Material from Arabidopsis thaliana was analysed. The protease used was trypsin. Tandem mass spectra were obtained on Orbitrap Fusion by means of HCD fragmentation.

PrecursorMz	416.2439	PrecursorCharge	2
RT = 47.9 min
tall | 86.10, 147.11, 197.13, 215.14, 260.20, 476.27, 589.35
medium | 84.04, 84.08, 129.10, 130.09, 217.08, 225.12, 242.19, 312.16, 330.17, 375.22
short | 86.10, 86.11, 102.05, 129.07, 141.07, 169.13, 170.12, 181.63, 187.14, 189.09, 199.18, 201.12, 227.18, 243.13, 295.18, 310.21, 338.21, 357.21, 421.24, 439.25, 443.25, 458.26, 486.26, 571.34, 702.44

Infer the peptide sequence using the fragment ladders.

Precursor m/z = 416.2439, charge = 2+, neutral mass = 830.473 Da.

From the C-terminus, the y series, with water plus one proton (19.018) as its origin:
y1 147.11: +128.09 = K
y2 260.20: +113.09 = L/I
y4 476.27: +216.07 = possibly D + T, or E + S
y5 589.35: +113.08 = L/I
y6 702.44: +113.09 = L/I
Last y ion to whole peptide (MH+): 129.04 = E

b ions: N-terminus first, starting mass one proton (1.007):
b2 243.13: +242.12 = possibly E + L/I, or K + N
b4 443.25: +200.12 = possibly L/I + S, or T + V
From the final b ion to the full peptide (MH+, water subtracted): 370.22 = a gap that this step does not resolve

From b 443.25, y 476.27 and the neutral mass: 87.03 = S
From b 443.25, y 260.20 and the neutral mass: 129.04 = E

Matched to ELLSELK, 830.475 Da calc. The masses do not tell L from I, so that choice is not read from the ladders.

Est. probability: 95%
What each peak is:
ion	m/z
y1	147.11
y2	260.20
y4	476.27
y5	589.35
y5++	295.18
y6	702.44
b2	243.13
b4	443.25
y1-H2O	129.10
y1-NH3	130.09
y2-H2O	242.19
y4-H2O	458.26
y5-H2O	571.34
b2-H2O	225.12
b3-H2O	338.21
a1	102.05
a2	215.14
int(SE-CO)	189.09
int(LL-CO)	199.18
int(LS)	201.12
int(SE)	217.08
int(LL)	227.18
int(LSE-H2O)	312.16
int(LSE)	330.17
imm. E-H2O	84.04
imm. K-NH3	84.08
imm. L/I	86.10